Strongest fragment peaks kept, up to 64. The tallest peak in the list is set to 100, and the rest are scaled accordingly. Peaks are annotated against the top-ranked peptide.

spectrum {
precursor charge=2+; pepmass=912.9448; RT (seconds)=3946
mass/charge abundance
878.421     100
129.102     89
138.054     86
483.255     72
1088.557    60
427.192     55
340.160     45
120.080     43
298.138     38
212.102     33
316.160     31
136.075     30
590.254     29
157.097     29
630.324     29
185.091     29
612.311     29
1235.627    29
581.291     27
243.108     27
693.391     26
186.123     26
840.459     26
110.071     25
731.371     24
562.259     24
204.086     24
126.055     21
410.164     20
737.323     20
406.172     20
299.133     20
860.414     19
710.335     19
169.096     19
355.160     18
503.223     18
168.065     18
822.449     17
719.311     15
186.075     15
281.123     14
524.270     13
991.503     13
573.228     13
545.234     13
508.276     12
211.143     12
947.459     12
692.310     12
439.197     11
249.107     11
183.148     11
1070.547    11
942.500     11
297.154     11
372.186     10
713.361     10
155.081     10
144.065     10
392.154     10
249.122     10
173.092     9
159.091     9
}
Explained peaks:
y(2) +TE 249.107
y(4) +KF 524.270
y(5) +G 581.291
y(6) +E 710.335
y(8) +PA 878.421
y(9) +L 991.503
y(10) +P 1088.557
y(11) +F 1235.627
b(2) +SP 185.091
b(3) +N 299.133
b(4) +Q 427.192
b(5) +Y 590.254
b(6) +F 737.323
b(8) +PL 947.459
y(8)-H2O 860.414
y(10)-H2O 1070.547
b(3)-H2O 281.123
b(4)-NH3 410.164
b(5)-NH3 573.228
b(6)-H2O 719.311
a(2) 157.097
a(5) 562.259
int(PAE) 298.138
int(PNQ) 340.160
int(PAEG) 355.160
int(NQY) 406.172
int(QYF) 439.197
int(PAEGK) 483.255
int(PNQY) 503.223
int(PLPAE) 508.276
int(PAEGKF) 630.324
imm F 120.080
imm Y 136.075
Hits:
1. SPNQYFPLPAEGKFTE - 99%
Modifications: none | Formula: C85H121N19O26 | Error: +1.1 ppm | Source protein: Target of Nesh-SH3 (ABI3BP, Q7Z7G0) | Residues: 68-83

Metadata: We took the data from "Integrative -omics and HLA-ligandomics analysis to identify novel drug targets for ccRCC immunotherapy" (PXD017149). The sample was sourced from Homo sapiens. Recorded for this sample: material: tumor tissue; clinical group: clear cell renal cell carcinoma; extract: HLA class II peptides (Tü39 and L243 immunoprecipitation). The peptides went into the measurement without being digested by a protease. Tandem mass spectra were obtained on LTQ Orbitrap by means of HCD fragmentation.